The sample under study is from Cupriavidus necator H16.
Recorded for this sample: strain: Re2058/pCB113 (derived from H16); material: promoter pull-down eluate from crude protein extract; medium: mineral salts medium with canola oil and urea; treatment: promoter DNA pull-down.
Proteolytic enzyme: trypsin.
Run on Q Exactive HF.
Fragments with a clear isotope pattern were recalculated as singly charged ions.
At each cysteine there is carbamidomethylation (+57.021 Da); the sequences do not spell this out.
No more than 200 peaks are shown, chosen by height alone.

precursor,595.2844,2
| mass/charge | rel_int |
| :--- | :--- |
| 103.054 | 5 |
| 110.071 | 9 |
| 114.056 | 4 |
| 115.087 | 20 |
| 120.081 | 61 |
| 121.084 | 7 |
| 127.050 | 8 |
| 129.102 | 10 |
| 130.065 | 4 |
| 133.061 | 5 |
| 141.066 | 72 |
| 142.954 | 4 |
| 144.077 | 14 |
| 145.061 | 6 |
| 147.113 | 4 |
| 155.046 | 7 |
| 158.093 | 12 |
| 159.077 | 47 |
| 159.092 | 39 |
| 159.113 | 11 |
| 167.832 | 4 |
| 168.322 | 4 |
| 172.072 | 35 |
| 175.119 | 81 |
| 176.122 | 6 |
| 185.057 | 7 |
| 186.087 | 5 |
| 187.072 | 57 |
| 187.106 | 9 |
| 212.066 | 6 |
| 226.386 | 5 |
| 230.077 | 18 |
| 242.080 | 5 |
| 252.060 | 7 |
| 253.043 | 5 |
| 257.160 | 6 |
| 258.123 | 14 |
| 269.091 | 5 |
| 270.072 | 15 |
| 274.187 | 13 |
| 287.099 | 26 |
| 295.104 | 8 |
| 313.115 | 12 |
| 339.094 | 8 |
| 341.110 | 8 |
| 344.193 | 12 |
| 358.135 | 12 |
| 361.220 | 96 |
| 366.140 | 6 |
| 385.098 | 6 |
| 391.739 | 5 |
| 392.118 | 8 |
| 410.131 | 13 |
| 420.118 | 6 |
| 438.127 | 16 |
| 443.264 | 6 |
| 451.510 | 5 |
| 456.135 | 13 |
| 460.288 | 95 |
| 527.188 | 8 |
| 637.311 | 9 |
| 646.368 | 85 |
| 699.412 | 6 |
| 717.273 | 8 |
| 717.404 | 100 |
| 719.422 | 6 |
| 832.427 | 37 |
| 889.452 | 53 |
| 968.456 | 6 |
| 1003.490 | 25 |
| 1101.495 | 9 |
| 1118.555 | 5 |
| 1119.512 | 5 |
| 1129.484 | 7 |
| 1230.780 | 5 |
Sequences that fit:
1. ADNGDAWVSVR	0.99
Modified residues: none
Elemental formula: C50H76N16O18
Mass error: +1.6 ppm
Explained intensity: 67%
Source protein: Chaperone protein DnaK (dnaK, Q0K757)
Residues: 96-106
Species: Cupriavidus necator
Measured neutral mass: 1188.554 Da
Residues the ladder does not order: A1-D2
Peaks accounted for: 144.08 -> NG-28 internal; 158.09 -> y1-17; 159.08 -> a2; 159.09 -> imm(W); 159.11 -> VS-28 internal; 172.07 -> NG internal; 175.12 -> y1; 176.12 -> y1 13C; 187.07 -> b2; 187.11 -> VS internal; 230.08 -> DN internal; 257.16 -> y2-17; 258.12 -> AW internal; 274.19 -> y2; 287.10 -> DNG internal; 341.11 -> b4-17; 344.19 -> y3-17; 358.14 -> b4; 361.22 -> y3; 443.26 -> y4-17; 456.14 -> b5-17; 460.29 -> y4; 646.37 -> y5; 717.40 -> y6; 832.43 -> y7; 889.45 -> y8; 1003.49 -> y9; 1101.50 -> y10-17